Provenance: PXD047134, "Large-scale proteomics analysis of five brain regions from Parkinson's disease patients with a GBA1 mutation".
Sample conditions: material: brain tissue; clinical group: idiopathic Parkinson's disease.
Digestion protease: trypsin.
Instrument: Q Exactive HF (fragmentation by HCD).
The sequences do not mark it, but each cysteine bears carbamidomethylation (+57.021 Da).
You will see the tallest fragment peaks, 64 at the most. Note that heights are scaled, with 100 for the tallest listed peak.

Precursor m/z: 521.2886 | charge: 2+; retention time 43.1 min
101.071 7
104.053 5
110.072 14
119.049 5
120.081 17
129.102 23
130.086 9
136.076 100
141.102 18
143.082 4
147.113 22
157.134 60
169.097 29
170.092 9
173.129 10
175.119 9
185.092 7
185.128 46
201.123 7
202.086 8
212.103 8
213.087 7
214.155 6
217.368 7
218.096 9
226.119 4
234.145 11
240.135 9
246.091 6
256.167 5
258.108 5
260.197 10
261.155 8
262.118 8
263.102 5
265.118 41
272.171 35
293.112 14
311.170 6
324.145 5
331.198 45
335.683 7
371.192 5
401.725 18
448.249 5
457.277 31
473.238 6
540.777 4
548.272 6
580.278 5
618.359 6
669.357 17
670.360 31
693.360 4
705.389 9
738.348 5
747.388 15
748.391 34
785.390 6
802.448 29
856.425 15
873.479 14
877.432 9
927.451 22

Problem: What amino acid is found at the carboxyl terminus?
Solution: Arginine, R.

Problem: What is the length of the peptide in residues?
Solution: It has 11 residues.

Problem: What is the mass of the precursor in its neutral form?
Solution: 1040.563 Da, the result of (m/z minus 1.00728) times 2.

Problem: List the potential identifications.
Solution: APAPSAVVSSR (0.99)

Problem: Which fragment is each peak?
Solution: 141.102: a2+ | 169.097: b2+ | 175.119: y1+ | 240.135: b3+ | 401.725: y8++ | 448.249: y4+ | 618.359: y6+ | 705.389: y7+ | 802.448: y8+ | 873.479: y9+

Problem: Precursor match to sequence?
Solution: +1.1 ppm, based on a calculated m/z of 521.2880.

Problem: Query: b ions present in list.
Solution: b2 and b3.

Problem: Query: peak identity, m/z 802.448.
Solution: mz=802.448; ion=y8+; description=the last 8 residues (PSAVVSSR), charge 1+

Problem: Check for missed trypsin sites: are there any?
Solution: No missed sites.